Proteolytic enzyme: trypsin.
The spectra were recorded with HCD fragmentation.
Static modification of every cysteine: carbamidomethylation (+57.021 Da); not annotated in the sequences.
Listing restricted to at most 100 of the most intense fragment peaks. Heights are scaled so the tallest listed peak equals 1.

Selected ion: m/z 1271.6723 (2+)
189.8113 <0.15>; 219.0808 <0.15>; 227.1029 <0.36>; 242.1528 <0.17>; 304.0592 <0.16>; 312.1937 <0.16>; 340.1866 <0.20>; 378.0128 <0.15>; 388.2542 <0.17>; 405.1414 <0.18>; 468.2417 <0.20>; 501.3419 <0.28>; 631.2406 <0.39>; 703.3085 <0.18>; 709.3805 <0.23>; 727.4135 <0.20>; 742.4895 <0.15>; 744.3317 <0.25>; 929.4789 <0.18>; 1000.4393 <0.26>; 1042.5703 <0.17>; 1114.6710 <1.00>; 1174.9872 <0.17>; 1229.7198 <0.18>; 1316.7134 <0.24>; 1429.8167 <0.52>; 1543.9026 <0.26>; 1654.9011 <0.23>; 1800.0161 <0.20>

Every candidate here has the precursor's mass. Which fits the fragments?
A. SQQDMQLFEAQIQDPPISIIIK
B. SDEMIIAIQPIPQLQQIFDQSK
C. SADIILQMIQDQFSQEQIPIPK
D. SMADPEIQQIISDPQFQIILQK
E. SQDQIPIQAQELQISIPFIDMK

Answer: D, SMADPEIQQIISDPQFQIILQK. Ion types: b and y; matched: 1 for A, 0 for B, 0 for C, 11 for D and 1 for E.

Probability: 99%
Fragment ions:
b2 219.08
internal PE 227.10
internal IQ 242.15
internal PEI 340.19
y3 388.25
b4 405.14
y4 501.34
b6 631.24
internal PQFQII 727.41
y6 742.49
b7 744.33
b9 1000.44
y9 1114.67
y11 1316.71
y12 1429.82